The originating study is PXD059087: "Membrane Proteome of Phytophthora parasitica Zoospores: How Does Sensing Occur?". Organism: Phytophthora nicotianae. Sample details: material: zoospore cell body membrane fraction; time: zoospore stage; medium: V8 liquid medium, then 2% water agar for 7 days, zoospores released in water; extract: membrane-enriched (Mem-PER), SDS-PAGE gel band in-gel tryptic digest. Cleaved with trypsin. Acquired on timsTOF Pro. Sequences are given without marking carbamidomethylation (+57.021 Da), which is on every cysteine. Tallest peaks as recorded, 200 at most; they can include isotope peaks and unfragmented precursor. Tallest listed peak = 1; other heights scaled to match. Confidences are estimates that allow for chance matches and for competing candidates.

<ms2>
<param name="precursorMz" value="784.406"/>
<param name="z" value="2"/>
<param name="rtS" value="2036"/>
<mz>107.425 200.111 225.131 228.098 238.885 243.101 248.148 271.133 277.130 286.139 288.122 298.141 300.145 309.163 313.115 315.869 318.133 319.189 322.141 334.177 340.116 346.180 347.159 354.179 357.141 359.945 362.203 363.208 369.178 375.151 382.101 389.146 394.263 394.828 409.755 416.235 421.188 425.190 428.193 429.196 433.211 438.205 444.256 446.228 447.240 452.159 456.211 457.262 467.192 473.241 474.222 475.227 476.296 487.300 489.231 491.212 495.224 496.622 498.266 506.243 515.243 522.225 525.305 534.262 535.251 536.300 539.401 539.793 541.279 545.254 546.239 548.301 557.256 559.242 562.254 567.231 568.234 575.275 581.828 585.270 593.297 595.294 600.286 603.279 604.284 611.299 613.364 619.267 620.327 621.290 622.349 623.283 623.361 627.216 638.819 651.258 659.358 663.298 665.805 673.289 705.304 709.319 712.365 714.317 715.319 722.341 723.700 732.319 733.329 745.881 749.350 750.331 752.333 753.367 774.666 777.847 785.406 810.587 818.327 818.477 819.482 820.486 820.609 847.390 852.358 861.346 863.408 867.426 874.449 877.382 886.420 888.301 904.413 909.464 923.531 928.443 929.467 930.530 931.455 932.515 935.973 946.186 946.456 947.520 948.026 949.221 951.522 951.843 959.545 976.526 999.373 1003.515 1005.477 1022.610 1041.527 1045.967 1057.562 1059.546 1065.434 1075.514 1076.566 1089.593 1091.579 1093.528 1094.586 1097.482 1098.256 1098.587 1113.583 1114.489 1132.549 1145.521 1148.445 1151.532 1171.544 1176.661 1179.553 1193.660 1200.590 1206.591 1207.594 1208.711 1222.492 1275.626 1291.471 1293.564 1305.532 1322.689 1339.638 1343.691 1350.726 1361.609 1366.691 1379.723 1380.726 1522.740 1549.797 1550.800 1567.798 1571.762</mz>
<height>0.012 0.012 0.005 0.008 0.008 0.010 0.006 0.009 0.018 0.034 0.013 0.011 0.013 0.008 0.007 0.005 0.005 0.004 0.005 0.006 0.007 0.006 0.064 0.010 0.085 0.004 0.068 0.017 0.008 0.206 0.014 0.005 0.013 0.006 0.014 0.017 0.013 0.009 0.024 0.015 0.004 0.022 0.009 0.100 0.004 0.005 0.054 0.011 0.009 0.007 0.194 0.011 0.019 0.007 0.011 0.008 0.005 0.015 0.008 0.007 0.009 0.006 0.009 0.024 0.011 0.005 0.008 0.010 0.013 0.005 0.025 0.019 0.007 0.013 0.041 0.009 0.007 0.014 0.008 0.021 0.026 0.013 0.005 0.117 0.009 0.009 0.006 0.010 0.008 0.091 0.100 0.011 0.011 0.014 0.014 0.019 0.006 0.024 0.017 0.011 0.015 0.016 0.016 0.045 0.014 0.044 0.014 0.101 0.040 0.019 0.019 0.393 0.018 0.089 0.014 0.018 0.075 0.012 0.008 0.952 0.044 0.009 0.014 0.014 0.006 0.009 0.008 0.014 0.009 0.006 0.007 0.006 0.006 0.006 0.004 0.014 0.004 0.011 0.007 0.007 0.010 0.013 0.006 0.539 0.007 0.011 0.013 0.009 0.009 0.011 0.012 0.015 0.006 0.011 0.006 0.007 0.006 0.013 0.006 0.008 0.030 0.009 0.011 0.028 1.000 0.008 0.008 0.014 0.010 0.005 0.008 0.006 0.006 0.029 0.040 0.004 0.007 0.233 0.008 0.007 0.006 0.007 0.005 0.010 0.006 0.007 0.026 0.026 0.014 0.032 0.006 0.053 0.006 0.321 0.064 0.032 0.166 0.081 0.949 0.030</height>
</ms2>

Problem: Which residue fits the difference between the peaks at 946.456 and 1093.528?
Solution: Gap: 147.072 | Match: phenylalanine (F) | Residue mass: 147.068

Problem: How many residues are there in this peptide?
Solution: It has 15 residues.

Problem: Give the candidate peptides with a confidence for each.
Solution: STGEVFEPVFLSAGK, 0.99

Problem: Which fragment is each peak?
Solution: b3-H2O+ 228.098; internal GEV 286.139; a4+ 347.159; b4-H2O+ 357.141; y4+ 362.203; y4+ isotope 363.208; b4+ 375.151; internal GEVF 433.211; a5+ 446.228; b5-H2O+ 456.211; internal VFEP 473.241; b5+ 474.222; b5+ isotope 475.227; a6+ 593.297; b6-H2O+ 603.279; b6-H2O+ isotope 604.284; b6+ 621.290; y6+ 622.349; a7+ 722.341; b7-H2O+ 732.319; b7-H2O+ isotope 733.329; b7+ 750.331; y8+ 818.477; y8+ isotope 819.482; y8+ 2nd isotope 820.486; b8+ 847.390; b9-H2O+ 928.443; b9+ 946.456; y9+ 947.520; b10-H2O+ 1075.514; y10-H2O+ 1076.566; b10+ 1093.528; y10+ 1094.586; y11+ 1193.660; b11+ 1206.591; b11+ isotope 1207.594; b12-H2O+ 1275.626; y12+ 1322.689; y13+ 1379.723; y13+ isotope 1380.726; precursor+ 1567.798

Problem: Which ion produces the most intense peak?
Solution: m/z 1094.586 corresponds to y10+, i.e. the last 10 residues (FEPVFLSAGK), charge 1+.

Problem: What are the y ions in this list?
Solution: y4, y6, y8, y9, y10, y11, y12 and y13.

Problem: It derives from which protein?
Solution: 1,3-beta-glucan synthase (L917_03499, W2LSR4), residues 643 to 657; the same sequence is also encoded elsewhere (other genes: 3).

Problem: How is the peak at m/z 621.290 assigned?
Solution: m/z 621.290 corresponds to b6+, i.e. the first 6 residues (STGEVF), charge 1+.